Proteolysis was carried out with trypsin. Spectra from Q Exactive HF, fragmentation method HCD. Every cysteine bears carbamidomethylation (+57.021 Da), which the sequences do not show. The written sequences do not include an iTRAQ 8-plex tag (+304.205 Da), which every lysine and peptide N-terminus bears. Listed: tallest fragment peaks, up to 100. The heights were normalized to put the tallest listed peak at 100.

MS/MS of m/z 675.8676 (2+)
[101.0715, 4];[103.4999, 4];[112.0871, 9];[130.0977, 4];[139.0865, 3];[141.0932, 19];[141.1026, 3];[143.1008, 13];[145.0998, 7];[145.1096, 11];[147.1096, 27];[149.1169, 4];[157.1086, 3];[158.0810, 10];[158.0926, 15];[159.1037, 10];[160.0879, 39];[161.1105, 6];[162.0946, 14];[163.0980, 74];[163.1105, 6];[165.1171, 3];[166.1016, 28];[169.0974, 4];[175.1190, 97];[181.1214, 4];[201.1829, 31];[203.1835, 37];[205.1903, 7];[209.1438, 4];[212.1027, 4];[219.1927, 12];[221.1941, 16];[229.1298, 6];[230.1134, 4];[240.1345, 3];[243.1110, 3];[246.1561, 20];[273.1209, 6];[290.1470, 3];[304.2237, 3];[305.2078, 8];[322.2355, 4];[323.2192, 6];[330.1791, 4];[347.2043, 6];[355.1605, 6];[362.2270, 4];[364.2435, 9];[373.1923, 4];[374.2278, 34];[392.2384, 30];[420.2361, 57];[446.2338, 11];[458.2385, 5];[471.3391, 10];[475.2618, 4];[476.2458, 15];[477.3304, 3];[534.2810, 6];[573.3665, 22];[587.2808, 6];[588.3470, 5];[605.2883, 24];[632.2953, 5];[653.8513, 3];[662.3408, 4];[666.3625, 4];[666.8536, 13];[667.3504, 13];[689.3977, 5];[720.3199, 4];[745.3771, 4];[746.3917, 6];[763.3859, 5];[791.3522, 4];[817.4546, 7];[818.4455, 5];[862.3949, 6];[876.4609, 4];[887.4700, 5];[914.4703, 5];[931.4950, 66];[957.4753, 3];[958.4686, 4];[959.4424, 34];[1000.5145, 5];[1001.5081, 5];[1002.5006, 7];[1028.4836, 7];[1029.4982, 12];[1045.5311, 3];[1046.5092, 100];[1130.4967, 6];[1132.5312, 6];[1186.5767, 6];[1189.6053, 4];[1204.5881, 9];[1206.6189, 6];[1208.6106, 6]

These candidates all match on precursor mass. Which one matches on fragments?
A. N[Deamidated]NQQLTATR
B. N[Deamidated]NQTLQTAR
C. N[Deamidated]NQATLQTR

Answer B: N[Deamidated]NQTLQTAR.

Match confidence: 99%
Fragment ions:
m/z 175.1190: y1
m/z 246.1561: y2
m/z 347.2043: y3
m/z 475.2618: y4
m/z 588.3470: y5
m/z 689.3977: y6
m/z 817.4546: y7
m/z 931.4950: y8
m/z 420.2361: b1
m/z 534.2810: b2
m/z 662.3408: b3
m/z 763.3859: b4
m/z 157.1086: y1-H2O
m/z 158.0926: y1-NH3
m/z 229.1298: y2-NH3
m/z 330.1791: y3-NH3
m/z 458.2385: y4-NH3
m/z 914.4703: y8-NH3
m/z 745.3771: b4-H2O
m/z 666.8536: precursor-H2O++
m/z 667.3504: precursor-NH3++
m/z 101.0715: imm. Q
m/z 112.0871: imm. R-NH3